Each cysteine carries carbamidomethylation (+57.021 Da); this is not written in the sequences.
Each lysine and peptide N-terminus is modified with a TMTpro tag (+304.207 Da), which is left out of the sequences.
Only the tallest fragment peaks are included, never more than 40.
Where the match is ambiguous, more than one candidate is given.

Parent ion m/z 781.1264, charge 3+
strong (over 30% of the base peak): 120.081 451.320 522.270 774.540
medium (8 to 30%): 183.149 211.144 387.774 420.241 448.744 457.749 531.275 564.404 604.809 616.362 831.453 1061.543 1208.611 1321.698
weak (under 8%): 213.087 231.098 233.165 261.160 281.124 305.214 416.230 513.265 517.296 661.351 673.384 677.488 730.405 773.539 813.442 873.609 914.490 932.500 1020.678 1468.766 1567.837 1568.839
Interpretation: DPVGGTTEFLFVPLIK
Confidence: 0.99
Chemical formula: C99[13C]14H179N19[15N]4O29
Calculated monoisotopic mass: 2340.3590 Da
Explained intensity: 78%
Backbone bonds with an ion: 15 of 15
Species: Mus musculus
Precursor neutral mass: 2340.357 Da
Order taken from the database: none
Matched peaks: 451.320 y1, 564.404 y2, 677.488 y3, 774.540 y4, 387.774 y4(2+), 873.609 y5, 1020.678 y6, 420.241 b1, 517.296 b2, 616.362 b3, 673.384 b4, 730.405 b5, 831.453 b6, 932.500 b7, 1061.543 b8, 1208.611 b9, 1321.698 b10, 1468.766 b11, 1567.837 b12, 813.442 b6-H2O, 914.490 b7-H2O, 183.149 internal PL-CO, 211.144 internal PL, 213.087 internal TE-H2O, 231.098 internal TE, 233.165 internal FL-CO, 261.160 internal FL, 513.265 internal PVGGTT, 120.081 imm. F, 305.214 intact tag, 1568.839 b12 isotope

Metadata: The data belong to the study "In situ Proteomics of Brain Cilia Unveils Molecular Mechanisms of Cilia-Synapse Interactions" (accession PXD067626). Sampled organism(s): Mus musculus. Recorded for this sample: extract: streptavidin-enriched biotinylated proteins; fraction: fraction 10. Enzymatic digestion was performed using trypsin. Precursor fragmentation: HCD.